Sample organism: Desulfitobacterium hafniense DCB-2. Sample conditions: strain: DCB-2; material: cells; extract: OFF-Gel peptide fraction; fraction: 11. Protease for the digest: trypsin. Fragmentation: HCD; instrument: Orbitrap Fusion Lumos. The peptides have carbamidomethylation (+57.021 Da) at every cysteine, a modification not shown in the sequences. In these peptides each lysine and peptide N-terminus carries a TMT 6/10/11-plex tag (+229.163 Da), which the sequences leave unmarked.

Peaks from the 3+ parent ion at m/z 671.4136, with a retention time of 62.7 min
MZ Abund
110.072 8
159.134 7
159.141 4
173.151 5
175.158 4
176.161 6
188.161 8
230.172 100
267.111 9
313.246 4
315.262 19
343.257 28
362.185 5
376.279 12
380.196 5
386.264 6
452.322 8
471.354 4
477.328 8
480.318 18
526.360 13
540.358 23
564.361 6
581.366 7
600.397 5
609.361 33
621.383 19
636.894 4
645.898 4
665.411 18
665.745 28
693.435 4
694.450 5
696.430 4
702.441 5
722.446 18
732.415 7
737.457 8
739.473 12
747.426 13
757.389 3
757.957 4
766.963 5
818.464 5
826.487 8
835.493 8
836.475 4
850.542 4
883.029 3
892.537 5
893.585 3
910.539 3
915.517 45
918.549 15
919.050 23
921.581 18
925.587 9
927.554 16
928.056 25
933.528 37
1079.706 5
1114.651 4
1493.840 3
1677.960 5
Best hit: LHELKP[Oxidation]AQGSTK
Chance of being right: 0.50
Matched peaks: H immonium 110.072; intact tag 230.172; HE internal 267.111; a(1) 315.262; b(1) 343.257; HEL-H2O internal 362.185; y(1) 376.279; HEL internal 380.196; a(2) 452.322; LK internal 471.354; y(2) 477.328; b(2) 480.318; b(5)++ 540.358; y(3) 564.361; a(3) 581.366; ELK internal 600.397; b(3) 609.361; y(4) 621.383; y(8)-H2O++ 636.894; y(8)++ 645.898; parent-H2O+++ 665.411; parent-NH3+++ 665.745; y(9)-H2O++ 693.435; a(4) 694.450; b(8)++ 696.430; y(9)++ 702.441; b(4) 722.446; y(5)-NH3 732.415; HELK internal 737.457; y(10)-H2O++ 757.957; y(10)++ 766.963; y(11)-H2O++ 826.487; y(11)++ 835.493; y(7)-H2O 915.517; y(7) 933.528; b(5) 1079.706